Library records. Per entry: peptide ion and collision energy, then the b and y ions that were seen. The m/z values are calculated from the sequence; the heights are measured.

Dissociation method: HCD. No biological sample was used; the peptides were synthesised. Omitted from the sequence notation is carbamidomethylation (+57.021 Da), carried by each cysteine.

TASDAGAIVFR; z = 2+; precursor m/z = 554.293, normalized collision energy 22
173.09:579 "b2"
175.12:110 "y1"
260.12:80 "b3"
322.19:110 "y2"
375.15:120 "b4"
421.26:190 "y3"
446.19:130 "b5"
468.25:130 "y9(2+)"
503.77:30 "y10(2+)"
534.34:230 "y4"
574.25:80 "b7"
605.38:110 "y5"
662.40:619 "y6"
687.33:70 "b8"
733.44:260 "y7"
848.46:200 "y8"
935.49:999 "y9"

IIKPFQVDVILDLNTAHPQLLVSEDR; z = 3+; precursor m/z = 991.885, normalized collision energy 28
175.12:145 "y1"
227.18:113 "b2"
290.15:81 "y2"
355.27:32 "b3"
506.22:81 "y4"
528.79:32 "y9(2+)"
597.32:97 "y10(2+)"
605.29:64 "y5"
683.36:32 "y12(2+)"
718.37:48 "y6"
740.38:32 "y13(2+)"
796.92:97 "y14(2+)"
826.52:32 "b7"
831.46:32 "y7"
854.44:32 "y15(2+)"
910.98:64 "y16(2+)"
959.52:81 "y8"
967.52:113 "y17(2+)"
1017.05:97 "y18(2+)"
1040.61:48 "b9"
1056.57:741 "y9"
1074.57:226 "y19(2+)"
1124.10:193 "y20(2+)"
1188.13:81 "y21(2+)"
1193.63:177 "y10"
1261.67:81 "y22(2+)"
1264.66:64 "y11"
1310.19:999 "y23(2+)"
1365.71:81 "y12"
1374.24:64 "y24(2+)"
1479.76:48 "y13"
1592.84:32 "y14"
1707.87:32 "y15"
1820.95:32 "y16"
1934.03:32 "y17"

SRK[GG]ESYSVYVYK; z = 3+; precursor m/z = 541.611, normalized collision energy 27
147.11:140 "y1"
244.14:40 "b2"
286.66:50 "y4(2+)"
308.16:120 "b4(2+)"
310.18:340 "y2"
336.19:40 "y5(2+)"
351.68:110 "b5(2+)"
379.71:30 "y6(2+)"
409.24:170 "y3"
433.21:160 "b6(2+)"
461.24:70 "y7(2+)"
476.73:130 "b7(2+)"
486.28:30 "b3"
526.26:80 "b8(2+)"
572.31:739 "y4"
607.79:80 "b9(2+)"
615.32:160 "b4"
657.33:30 "b10(2+)"
671.38:430 "y5"
702.35:220 "b5"
758.41:999 "y6"
865.42:160 "b6"
921.47:230 "y7"
952.45:90 "b7"
1008.50:120 "y8"
1051.52:50 "b8"

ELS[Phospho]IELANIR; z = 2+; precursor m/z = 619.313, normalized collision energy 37
175.12:300 "y1"
243.13:60 "b2"
288.20:100 "y2"
358.21:60 "y6(2+)"
402.25:140 "y3"
473.28:529 "y4"
586.37:619 "y5"
715.41:999 "y6"
828.49:130 "y7"